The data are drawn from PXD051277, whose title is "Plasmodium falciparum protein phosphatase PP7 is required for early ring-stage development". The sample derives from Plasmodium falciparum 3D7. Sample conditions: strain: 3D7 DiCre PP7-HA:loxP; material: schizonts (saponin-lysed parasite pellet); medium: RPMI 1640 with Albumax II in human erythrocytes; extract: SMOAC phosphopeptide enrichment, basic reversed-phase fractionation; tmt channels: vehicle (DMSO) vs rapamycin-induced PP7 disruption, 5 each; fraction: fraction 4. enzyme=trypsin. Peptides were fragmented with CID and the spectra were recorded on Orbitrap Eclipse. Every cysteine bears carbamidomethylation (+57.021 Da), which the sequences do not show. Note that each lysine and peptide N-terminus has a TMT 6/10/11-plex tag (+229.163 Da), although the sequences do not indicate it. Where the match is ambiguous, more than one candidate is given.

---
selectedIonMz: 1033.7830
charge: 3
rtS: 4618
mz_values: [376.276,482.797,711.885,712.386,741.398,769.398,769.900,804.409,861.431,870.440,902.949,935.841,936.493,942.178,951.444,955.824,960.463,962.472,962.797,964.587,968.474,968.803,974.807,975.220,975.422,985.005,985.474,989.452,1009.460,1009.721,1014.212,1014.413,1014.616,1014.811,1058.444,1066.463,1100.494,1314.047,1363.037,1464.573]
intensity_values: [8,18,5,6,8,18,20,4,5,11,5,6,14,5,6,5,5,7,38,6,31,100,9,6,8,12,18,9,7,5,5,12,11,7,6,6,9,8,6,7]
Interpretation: KYVDNTNEDS[Phospho]NT[Phospho]DDESYDK [fairly confident]
Formula: C115[13C]12H196N27[15N]3O55P2; Calculated mass: 3098.3251 Da; Protein match: Uncharacterized protein (PF3D7_1206300, A0A143ZZM5); Order not fixed by the main ion series: K1-D4, N5-E8, S10-T12, S16-D18
Marked peaks:
ion	m/z
y1+	376.276
b4++	482.797
b8++	711.885
b8++ isotope	712.386
y4+	741.398
b9++	769.398
b9++ isotope	769.900
y5+	870.440
b12-H3PO4++	951.444
b4+	964.587
y6+	985.474
b14-H3PO4++	1066.463
y7+	1100.494
y10-H3PO4+	1464.573